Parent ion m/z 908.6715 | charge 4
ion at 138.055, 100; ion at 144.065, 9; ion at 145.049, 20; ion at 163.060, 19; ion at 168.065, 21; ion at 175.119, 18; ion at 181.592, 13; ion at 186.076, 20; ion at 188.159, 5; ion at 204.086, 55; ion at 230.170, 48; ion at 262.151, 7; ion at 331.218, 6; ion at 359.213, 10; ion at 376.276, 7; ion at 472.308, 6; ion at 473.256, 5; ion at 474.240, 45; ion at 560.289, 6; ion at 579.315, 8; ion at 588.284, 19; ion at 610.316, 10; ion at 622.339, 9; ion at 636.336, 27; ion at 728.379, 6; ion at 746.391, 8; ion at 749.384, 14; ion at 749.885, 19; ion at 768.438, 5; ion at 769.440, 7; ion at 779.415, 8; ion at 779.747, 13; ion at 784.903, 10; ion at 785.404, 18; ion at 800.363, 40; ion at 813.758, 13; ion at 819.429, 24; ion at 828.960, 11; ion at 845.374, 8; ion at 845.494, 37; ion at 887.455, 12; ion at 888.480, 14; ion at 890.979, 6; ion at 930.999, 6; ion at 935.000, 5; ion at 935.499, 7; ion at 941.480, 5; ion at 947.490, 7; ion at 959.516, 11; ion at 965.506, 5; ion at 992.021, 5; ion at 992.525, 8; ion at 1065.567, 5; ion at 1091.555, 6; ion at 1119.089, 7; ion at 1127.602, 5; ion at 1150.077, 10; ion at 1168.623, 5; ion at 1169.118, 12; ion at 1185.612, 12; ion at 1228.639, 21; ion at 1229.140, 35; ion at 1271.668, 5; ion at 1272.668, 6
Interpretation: no confident match
Observed mass: 3630.657 Da

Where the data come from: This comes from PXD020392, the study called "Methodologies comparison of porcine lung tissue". The sample derives from Sus scrofa domesticus. Cleavage enzyme: trypsin. Setup: Orbitrap Fusion Lumos, HCD.